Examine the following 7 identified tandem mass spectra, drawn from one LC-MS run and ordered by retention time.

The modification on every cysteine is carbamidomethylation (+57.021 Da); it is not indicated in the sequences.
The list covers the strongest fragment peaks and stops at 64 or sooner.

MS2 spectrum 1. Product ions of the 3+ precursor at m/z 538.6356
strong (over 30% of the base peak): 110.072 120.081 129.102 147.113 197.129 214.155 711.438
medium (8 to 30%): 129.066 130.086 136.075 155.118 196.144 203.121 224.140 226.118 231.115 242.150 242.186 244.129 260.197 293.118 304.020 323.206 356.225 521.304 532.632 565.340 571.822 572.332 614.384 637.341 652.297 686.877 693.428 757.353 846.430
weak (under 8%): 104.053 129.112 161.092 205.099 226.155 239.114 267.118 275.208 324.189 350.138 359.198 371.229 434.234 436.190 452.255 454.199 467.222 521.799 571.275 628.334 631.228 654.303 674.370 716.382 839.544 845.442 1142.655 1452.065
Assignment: QIVMTSDKPPKEIK, 0.99
Fragment annotation: 147.113 y1 | 260.197 y2 | 614.384 y5 | 711.438 y6 | 356.225 y6++ | 839.544 y7 | 521.304 y9++ | 1142.655 y10 | 571.822 y10++ | 637.341 y11++ | 686.877 y12++ | 242.150 b2 | 129.102 y1-H2O | 130.086 y1-NH3 | 242.186 y2-H2O | 371.229 y3-H2O | 693.428 y6-H2O | 628.334 y11-H2O++ | 224.140 b2-H2O | 323.206 b3-H2O | 324.189 b3-NH3 | 757.353 b7-H2O | 214.155 a2 | 532.632 precursor-H2O+++ | 203.121 internal-VM-CO | 226.155 internal-KP | 231.115 internal-VM | 244.129 internal-DK | 104.053 immonium M

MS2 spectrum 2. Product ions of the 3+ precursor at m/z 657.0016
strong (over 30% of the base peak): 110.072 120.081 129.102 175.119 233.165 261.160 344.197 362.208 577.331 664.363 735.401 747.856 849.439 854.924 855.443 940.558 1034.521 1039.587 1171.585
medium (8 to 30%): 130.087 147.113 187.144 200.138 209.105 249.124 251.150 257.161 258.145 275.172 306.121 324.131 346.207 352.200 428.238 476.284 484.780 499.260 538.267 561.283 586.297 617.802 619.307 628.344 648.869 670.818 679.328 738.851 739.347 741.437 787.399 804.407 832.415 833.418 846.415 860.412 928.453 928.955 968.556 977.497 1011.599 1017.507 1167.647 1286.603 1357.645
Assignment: IFTLHADHGQNASTTTVR, 0.99
Fragment annotation: 175.119 y1 | 476.284 y4 | 577.331 y5 | 664.363 y6 | 735.401 y7 | 849.439 y8 | 977.497 y9 | 1034.521 y10 | 1171.585 y11 | 586.297 y11++ | 1286.603 y12 | 1357.645 y13 | 679.328 y13++ | 747.856 y14++ | 804.407 y15++ | 854.924 y16++ | 928.453 y17++ | 619.307 y17+++ | 261.160 b2 | 362.208 b3 | 617.802 b11++ | 257.161 y2-NH3 | 832.415 y8-NH3 | 1017.507 y10-NH3 | 670.818 y13-NH3++ | 739.347 y14-NH3++ | 846.415 y16-NH3++ | 344.197 b3-H2O | 738.851 b14-NH3++ | 233.165 a2 | 209.105 internal-HA | 249.124 internal-FT | 251.150 internal-LH | 324.131 internal-HAD | 352.200 internal-TLH | 110.072 immonium H | 120.081 immonium F | 833.418 y8-NH3 13C | 928.955 y17++ 13C
Likely interfering peptide: RLETQINIAQK, 2+, precursor 657.38. Ions: 147.113 y1 | 275.172 y2 | 346.207 y3 | 628.344 b5 | 968.556 b8 | 1039.587 b9 | 1167.647 b10

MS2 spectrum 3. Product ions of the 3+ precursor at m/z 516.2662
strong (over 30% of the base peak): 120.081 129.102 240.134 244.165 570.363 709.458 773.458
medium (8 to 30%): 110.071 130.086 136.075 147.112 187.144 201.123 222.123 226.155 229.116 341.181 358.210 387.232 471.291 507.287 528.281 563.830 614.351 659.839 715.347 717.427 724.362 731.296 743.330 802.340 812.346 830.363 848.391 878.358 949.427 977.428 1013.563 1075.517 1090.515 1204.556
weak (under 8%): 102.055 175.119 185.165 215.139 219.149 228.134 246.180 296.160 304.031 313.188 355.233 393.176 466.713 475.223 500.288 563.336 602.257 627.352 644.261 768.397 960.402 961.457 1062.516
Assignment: VEERDNSFVINPK, 0.99
Fragment annotation: 147.112 y1 | 244.165 y2 | 358.210 y3 | 471.291 y4 | 570.363 y5 | 717.427 y6 | 659.839 y11++ | 724.362 y12++ | 229.116 b2 | 743.330 b6 | 830.363 b7 | 977.428 b8 | 129.102 y1-H2O | 130.086 y1-NH3 | 226.155 y2-H2O | 341.181 y3-NH3 | 812.346 b7-H2O | 960.402 b8-NH3 | 201.123 a2 | 228.134 internal-IN | 102.055 immonium E | 120.081 immonium F

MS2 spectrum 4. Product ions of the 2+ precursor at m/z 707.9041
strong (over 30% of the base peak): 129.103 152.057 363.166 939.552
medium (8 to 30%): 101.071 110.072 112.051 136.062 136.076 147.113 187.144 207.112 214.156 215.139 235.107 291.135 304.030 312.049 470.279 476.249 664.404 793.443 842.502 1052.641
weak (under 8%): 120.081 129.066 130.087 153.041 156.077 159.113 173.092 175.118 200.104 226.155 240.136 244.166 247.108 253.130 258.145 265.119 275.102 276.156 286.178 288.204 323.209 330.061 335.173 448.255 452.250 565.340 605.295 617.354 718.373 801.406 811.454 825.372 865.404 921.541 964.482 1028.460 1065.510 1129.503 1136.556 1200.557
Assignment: YAQIPPKELVEK, 0.99
Fragment annotation: 147.113 y1 | 276.156 y2 | 617.354 y5 | 842.502 y7 | 939.552 y8 | 470.279 y8++ | 1052.641 y9 | 235.107 b2 | 363.166 b3 | 476.249 b4 | 129.103 y1-H2O | 130.087 y1-NH3 | 258.145 y2-H2O | 921.541 y8-H2O | 207.112 a2 | 335.173 a3 | 448.255 a4 | 323.209 internal-PPK | 452.250 internal-PPKE | 664.404 internal-PPKELV | 101.071 immonium Q | 136.076 immonium Y

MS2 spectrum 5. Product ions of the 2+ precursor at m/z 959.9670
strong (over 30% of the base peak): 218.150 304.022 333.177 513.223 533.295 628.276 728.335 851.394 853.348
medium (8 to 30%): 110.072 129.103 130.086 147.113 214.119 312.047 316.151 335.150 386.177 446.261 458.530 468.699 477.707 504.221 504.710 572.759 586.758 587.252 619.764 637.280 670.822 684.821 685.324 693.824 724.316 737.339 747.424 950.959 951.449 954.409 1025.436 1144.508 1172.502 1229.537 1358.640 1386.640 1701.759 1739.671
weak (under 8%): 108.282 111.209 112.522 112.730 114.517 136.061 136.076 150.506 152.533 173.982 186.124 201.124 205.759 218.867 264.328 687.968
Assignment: RNDSNHETAFTISIDAK, 0.99
Fragment annotation: 147.113 y1 | 218.150 y2 | 333.177 y3 | 446.261 y4 | 533.295 y5 | 747.424 y7 | 386.177 b3 | 587.252 b5 | 724.316 b6 | 853.348 b7 | 954.409 b8 | 477.707 b8++ | 1025.436 b9 | 513.223 b9++ | 1172.502 b10 | 586.758 b10++ | 637.280 b11++ | 1386.640 b12 | 693.824 b12++ | 737.339 b13++ | 851.394 b15++ | 129.103 y1-H2O | 130.086 y1-NH3 | 201.124 y2-NH3 | 316.151 y3-NH3 | 468.699 b8-H2O++ | 504.221 b9-H2O++ | 504.710 b9-NH3++ | 628.276 b11-H2O++ | 684.821 b12-H2O++ | 728.335 b13-H2O++ | 1144.508 a10 | 1358.640 a12 | 950.959 precursor-H2O++ | 951.449 precursor-NH3++ | 110.072 immonium H | 685.324 b12-H2O++ 13C

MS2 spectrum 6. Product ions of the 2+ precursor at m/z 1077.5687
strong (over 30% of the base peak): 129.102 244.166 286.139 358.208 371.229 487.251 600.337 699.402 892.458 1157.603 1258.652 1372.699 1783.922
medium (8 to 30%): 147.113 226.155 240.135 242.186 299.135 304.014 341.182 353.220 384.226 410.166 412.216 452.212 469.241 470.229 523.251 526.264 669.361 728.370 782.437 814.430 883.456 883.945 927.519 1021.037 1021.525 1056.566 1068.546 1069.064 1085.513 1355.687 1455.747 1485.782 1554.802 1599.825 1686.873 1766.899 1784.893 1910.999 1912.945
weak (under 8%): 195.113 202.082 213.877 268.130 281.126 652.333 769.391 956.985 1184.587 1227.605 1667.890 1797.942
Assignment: IKEPSNLNTTELDVIENPK, 0.99
Fragment annotation: 147.113 y1 | 244.166 y2 | 358.208 y3 | 487.251 y4 | 600.337 y5 | 699.402 y6 | 814.430 y7 | 927.519 y8 | 1056.566 y9 | 1157.603 y10 | 1258.652 y11 | 1372.699 y12 | 1485.782 y13 | 1599.825 y14 | 1686.873 y15 | 1783.922 y16 | 892.458 y16++ | 1912.945 y17 | 956.985 y17++ | 1021.037 y18++ | 242.186 b2 | 371.229 b3 | 669.361 b6 | 782.437 b7 | 1455.747 b13 | 728.370 b13++ | 1554.802 b14 | 1667.890 b15 | 129.102 y1-H2O | 226.155 y2-H2O | 341.182 y3-NH3 | 469.241 y4-H2O | 470.229 y4-NH3 | 1355.687 y12-NH3 | 1766.899 y16-NH3 | 883.456 y16-H2O++ | 883.945 y16-NH3++ | 353.220 b3-H2O | 652.333 b6-NH3 | 769.391 b14-NH3++ | 1069.064 precursor-NH3++ | 202.082 internal-SN | 281.126 internal-PSN-H2O | 299.135 internal-PSN | 412.216 internal-PSNL | 526.264 internal-PSNLN

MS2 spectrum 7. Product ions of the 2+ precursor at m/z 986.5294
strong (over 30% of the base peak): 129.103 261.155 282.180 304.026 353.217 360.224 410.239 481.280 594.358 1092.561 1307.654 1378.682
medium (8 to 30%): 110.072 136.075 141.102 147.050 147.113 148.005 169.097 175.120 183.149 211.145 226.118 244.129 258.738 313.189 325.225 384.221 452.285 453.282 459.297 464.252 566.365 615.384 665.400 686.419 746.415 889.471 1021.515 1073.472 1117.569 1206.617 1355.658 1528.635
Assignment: APLAQIATNAGYDAGVVVNK, 0.99
Fragment annotation: 147.113 y1 | 261.155 y2 | 360.224 y3 | 459.297 y4 | 615.384 y6 | 686.419 y7 | 1021.515 y10 | 1092.561 y11 | 1206.617 y12 | 1307.654 y13 | 1378.682 y14 | 169.097 b2 | 282.180 b3 | 353.217 b4 | 481.280 b5 | 594.358 b6 | 665.400 b7 | 129.103 y1-H2O | 244.129 y2-NH3 | 464.252 b5-NH3 | 141.102 a2 | 325.225 a4 | 453.282 a5 | 566.365 a6 | 183.149 internal-PL-CO | 211.145 internal-PL | 313.189 internal-LAQ | 384.221 internal-AQIA | 410.239 internal-PLAQ | 136.075 immonium Y

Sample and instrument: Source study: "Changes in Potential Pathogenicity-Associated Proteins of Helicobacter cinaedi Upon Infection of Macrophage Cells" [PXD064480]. Sample: Helicobacter cinaedi CCUG 18818 = ATCC BAA-847. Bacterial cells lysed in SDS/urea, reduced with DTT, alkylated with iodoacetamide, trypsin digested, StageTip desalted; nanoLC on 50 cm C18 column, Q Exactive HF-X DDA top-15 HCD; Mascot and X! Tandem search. Experimental condition: strain: ATCC BAA-847. The proteins were cleaved with trypsin.